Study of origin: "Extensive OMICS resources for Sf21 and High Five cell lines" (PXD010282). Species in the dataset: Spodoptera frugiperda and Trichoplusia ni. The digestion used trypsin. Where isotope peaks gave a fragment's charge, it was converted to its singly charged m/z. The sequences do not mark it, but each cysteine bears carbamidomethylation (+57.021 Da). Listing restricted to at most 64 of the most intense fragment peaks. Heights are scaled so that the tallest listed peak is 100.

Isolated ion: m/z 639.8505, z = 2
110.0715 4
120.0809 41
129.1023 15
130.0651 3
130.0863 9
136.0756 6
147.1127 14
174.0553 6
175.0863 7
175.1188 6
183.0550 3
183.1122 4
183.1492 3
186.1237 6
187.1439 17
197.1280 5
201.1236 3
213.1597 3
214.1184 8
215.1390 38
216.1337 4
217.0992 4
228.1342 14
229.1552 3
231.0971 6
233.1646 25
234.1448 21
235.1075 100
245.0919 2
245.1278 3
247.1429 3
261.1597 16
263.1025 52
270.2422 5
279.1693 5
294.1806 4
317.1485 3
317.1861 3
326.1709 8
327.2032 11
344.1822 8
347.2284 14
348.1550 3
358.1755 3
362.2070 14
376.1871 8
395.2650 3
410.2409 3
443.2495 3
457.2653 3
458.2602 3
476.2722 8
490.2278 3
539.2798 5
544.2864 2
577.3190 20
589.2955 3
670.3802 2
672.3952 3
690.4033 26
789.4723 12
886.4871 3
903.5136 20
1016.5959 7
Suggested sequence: DFLNVLTEISK
Chance of being right: 0.99
Calculated monoisotopic mass: 1277.6867 Da | Explained intensity: 85% | Cleavages seen: 9 of 10 | Residues whose order the peaks leave open: D1-F2
Marked peaks:
a2	235.1075
b2	263.1025
Imm-F	120.0809
int(LT)	215.1390
y6	690.4033
int(FL-CO)	233.1646
y2	234.1448
y5	577.3190
y8	903.5136
int(LT-CO)	187.1439
int(FL)	261.1597
y1-H2O	129.1023
int(LN)	228.1342
y3	347.2284
y1	147.1127
y7	789.4723
int(LNV)	327.2032
y1-NH3	130.0863
y4	476.2722
int(LTE-H2O)	326.1709
int(LTE)	344.1822
int(NV)	214.1184
b3	376.1871
y9	1016.5959
int(TE)	231.0971
int(NV-CO)	186.1237
int(LT-H2O)	197.1280
int(IS-H2O)	183.1122
y2-H2O	216.1337
b4	490.2278
int(IS)	201.1236
int(VLTE)	443.2495
y4-H2O	458.2602
int(LTEI)	457.2653
y8-NH3	886.4871
b3-H2O	358.1755
b5	589.2955
y6-H2O	672.3952
int(VL)	213.1597
b2-H2O	245.0919